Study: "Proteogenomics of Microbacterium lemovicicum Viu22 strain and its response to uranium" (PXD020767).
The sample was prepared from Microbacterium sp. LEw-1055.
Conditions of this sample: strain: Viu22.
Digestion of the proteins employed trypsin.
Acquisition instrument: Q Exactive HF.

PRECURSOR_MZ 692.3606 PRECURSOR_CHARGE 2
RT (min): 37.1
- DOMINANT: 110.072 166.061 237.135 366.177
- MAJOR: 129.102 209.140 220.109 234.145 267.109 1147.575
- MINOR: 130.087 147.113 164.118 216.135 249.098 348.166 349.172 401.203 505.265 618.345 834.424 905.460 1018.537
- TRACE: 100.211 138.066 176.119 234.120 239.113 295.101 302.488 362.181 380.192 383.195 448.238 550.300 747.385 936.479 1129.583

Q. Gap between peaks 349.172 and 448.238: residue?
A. The match is valine (V): gap 99.066, residue mass 99.068.

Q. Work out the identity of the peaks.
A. b2 = 237.135; imm H = 110.072; b3 = 366.177; y2 = 234.145; a2 = 209.140; y1-H2O = 129.102; y11 = 1147.575; int HE = 267.109; y5 = 505.265; y3 = 349.172; y10 = 1018.537; y9 = 905.460; y6 = 618.345; y1 = 147.113; y1-NH3 = 130.087; y8 = 834.424; int EIAS = 401.203; b3-H2O = 348.166; int HE-H2O = 249.098; y2-H2O = 216.135; b9 = 936.479; int HE-CO = 239.113; y11-H2O = 1129.583; int HEI = 380.192; int HEI-H2O = 362.181; b5 = 550.300; y7 = 747.385; y4 = 448.238

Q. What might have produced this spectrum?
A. VHEIASELGVDSK (confidence 99%)

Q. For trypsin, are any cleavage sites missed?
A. None were missed.